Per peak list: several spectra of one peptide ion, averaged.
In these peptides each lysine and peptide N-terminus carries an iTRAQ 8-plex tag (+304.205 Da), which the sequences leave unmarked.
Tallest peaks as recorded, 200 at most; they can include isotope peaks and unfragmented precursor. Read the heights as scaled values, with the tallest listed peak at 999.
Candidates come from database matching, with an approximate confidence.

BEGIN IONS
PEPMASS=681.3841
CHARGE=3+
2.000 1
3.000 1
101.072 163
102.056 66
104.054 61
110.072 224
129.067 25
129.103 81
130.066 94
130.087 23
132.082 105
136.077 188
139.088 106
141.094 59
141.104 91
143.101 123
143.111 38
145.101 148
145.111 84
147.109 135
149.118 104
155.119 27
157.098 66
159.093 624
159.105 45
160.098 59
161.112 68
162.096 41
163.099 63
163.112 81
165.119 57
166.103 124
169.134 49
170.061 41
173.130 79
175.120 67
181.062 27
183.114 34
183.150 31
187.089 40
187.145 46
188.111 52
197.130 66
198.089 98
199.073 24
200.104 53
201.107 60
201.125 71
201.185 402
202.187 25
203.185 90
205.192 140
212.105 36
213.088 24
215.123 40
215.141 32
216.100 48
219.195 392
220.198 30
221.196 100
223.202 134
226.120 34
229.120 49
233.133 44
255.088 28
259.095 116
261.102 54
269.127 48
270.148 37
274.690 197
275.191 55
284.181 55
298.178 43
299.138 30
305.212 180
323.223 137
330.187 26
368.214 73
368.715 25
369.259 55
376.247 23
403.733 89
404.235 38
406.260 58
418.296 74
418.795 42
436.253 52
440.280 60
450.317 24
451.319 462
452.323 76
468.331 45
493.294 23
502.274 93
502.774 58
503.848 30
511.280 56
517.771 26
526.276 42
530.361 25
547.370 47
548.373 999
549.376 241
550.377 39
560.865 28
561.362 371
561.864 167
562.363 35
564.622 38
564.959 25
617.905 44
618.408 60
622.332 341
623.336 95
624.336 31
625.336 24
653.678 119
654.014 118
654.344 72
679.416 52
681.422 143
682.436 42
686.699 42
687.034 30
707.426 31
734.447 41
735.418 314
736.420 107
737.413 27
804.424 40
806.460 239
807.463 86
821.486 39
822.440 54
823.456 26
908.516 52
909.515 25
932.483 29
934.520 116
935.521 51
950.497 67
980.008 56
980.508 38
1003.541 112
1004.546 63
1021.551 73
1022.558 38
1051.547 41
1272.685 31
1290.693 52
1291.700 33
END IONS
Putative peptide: TSELAQSLSSWPK (very strong, 99%)
Theoretical neutral mass: 2041.1305 Da
Explained intensity: 40%
Bond coverage: 12 of 12
Protein: Hydrogenase-1 large chain (hyaB, P0ACD8)
Taxon: Escherichia coli
Order not fixed by the main ion series: none
What each peak is: [(101.07, "immonium Q"), (102.06, "immonium E"), (159.09, "immonium W"), (160.10, "immonium W 13C"), (274.69, "y(2)++"), (275.19, "y(2)++ 13C"), (305.21, "whole tag"), (406.26, "b(1)"), (451.32, "y(1)"), (452.32, "y(1) 13C"), (493.29, "b(2)"), (530.36, "y(2)-H2O"), (548.37, "y(2)"), (549.38, "y(2) 13C"), (550.38, "y(2) 13C2"), (622.33, "b(3)"), (623.34, "b(3) 13C"), (624.34, "b(3) 13C2"), (625.34, "b(3) 13C3"), (707.43, "a(4)"), (734.45, "y(3)"), (735.42, "b(4)"), (736.42, "b(4) 13C"), (737.41, "b(4) 13C2"), (806.46, "b(5)"), (807.46, "b(5) 13C"), (821.49, "y(4)"), (908.52, "y(5)"), (909.52, "y(5) 13C"), (934.52, "b(6)"), (935.52, "b(6) 13C"), (1003.54, "b(7)-H2O"), (1004.55, "b(7)-H2O 13C"), (1021.55, "b(7)"), (1022.56, "b(7) 13C"), (1290.69, "b(10)-H2O"), (1291.70, "b(10)-H2O 13C")]

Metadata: This one is from Escherichia coli. These are HCD spectra.